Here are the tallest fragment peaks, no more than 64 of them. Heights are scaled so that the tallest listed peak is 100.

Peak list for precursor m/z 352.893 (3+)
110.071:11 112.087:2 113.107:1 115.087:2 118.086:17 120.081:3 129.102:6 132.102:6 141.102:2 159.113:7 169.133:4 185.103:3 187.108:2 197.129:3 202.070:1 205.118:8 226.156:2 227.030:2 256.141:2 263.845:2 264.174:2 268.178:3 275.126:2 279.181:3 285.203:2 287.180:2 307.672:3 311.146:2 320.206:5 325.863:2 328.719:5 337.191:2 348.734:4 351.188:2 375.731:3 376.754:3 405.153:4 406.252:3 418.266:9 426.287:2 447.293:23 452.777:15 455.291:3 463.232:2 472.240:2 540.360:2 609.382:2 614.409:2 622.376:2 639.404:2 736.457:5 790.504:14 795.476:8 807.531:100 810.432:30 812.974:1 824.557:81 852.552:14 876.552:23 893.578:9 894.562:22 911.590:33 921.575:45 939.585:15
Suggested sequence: KRKSRPVSV
Conf.: 99%
Modifications: none | Elemental formula: C45H85N17O12 | Monoisotopic mass: 1055.6564 Da | Bonds covered: 4 of 8
Peak identities: 824.557 a7 | 921.575 b8-18 | 911.590 a8 | 118.086 y1 | 939.585 b8 | 852.552 b7 | 418.266 b7-17^2 | 205.118 y2 | 320.206 b5-17^2 | 328.719 b5^2 | 736.457 b6-17 | 268.178 b2-17 | 285.203 b2 | 187.108 y2-18 | 112.087 immonium R-17 | 639.404 b5-17

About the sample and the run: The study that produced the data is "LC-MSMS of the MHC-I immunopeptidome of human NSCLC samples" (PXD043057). The sample was taken from Homo sapiens. Recorded for this sample: material: lung tumor tissue; clinical group: non-small cell lung carcinoma; extract: MHC class I immunoprecipitation (W6/32), eluted peptides. The peptides went into the measurement without being digested by a protease. Mass spectrometer: orbitrap.